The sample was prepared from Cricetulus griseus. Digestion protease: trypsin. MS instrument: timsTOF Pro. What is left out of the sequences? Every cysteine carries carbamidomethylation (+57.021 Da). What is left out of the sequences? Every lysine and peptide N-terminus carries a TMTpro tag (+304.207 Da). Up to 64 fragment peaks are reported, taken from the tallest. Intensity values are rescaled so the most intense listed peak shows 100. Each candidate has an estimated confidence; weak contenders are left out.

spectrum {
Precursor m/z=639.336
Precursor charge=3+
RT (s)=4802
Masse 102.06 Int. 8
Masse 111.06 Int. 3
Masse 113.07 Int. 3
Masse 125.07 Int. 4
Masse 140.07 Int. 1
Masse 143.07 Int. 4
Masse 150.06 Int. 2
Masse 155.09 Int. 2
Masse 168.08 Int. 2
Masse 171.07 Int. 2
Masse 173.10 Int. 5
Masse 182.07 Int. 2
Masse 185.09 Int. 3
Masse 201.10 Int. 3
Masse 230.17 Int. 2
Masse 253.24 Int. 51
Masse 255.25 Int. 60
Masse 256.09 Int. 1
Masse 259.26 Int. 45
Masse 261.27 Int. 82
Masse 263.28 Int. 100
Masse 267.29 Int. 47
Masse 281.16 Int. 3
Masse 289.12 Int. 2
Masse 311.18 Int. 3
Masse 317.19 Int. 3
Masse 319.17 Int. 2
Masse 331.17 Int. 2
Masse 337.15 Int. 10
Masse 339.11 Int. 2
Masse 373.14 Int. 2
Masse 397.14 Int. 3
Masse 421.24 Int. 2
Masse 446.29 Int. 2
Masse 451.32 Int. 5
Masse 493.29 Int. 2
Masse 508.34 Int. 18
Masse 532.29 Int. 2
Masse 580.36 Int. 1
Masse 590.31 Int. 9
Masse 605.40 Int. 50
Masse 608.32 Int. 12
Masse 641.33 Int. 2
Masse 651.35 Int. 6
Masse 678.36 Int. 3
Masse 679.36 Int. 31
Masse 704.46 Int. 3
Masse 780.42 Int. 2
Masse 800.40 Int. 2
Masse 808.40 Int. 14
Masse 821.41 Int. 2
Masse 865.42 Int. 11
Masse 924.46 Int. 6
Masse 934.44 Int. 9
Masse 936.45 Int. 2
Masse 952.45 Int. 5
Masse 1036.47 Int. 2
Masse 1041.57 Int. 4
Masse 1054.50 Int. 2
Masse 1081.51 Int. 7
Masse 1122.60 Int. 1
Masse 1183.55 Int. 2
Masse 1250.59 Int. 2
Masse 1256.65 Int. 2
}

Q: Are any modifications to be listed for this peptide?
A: Nope.

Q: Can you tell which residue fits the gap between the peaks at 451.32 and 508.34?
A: A residue mass of 57.02, that of glycine (G), matches the observed gap of 57.02.

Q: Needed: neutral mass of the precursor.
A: 1914.986 Da [(m/z − 1.00728) × 3].

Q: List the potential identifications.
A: DTSAEGSEMVPGK (prob. 99%)

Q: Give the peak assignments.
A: immonium E (102.06) | y1 (451.32) | a2 (493.29) | y2 (508.34) | b3-H2O (590.31) | y3 (605.40) | b3 (608.32) | b4 (679.36) | y4 (704.46) | b5 (808.40) | b6 (865.42) | a7 (924.46) | b7-H2O (934.44) | b7 (952.45) | b8 (1081.51)

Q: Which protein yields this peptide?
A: Regulator of chromosome condensation (Rcc1, A0A9J7JUE9), residues 148 to 160.

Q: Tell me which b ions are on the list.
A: b3, b4, b5, b6, b7 and b8.

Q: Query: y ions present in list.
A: y1, y2, y3 and y4.